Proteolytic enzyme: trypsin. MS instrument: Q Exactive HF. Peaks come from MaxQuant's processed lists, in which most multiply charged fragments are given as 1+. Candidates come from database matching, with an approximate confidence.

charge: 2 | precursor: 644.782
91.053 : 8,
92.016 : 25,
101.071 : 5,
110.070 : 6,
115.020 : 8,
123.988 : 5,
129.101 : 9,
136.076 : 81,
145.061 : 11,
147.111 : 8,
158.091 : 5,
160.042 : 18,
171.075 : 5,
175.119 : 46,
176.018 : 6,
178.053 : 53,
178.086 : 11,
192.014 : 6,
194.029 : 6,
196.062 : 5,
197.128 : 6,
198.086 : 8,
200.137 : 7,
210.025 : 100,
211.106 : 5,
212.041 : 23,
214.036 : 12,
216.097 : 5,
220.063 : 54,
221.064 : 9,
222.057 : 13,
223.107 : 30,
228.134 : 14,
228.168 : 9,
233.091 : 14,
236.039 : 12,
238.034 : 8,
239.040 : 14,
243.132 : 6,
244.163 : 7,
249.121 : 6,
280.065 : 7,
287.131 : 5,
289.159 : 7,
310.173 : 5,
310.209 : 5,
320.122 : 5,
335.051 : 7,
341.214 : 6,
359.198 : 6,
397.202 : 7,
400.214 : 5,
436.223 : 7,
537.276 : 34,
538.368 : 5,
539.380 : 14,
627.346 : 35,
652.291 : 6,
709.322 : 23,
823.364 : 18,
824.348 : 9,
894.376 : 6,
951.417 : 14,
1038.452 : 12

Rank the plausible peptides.
YSSGANGDTFNR 0.99

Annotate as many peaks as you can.
m/z 175.12: y1
m/z 289.16: y2
m/z 436.22: y3
m/z 537.28: y4
m/z 652.29: y5
m/z 709.32: y6
m/z 823.36: y7
m/z 951.42: y9
m/z 1038.45: y10
m/z 158.09: y1-NH3
m/z 233.09: b2-H2O
m/z 320.12: b3-H2O
m/z 223.11: a2
m/z 198.09: int SGA-H2O
m/z 216.10: int SGA
m/z 136.08: Y immonium

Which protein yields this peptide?
ATP-dependent RNA helicase DDX4 (Ddx4, Q61496), residues 27 to 38.

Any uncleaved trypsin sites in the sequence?
Zero missed sites.

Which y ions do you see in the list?
y1, y2, y3, y4, y5, y6, y7, y9 and y10.

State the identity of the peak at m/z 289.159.
Ion y2 is the peak at m/z 289.159: the last 2 residues (NR), charge 1+.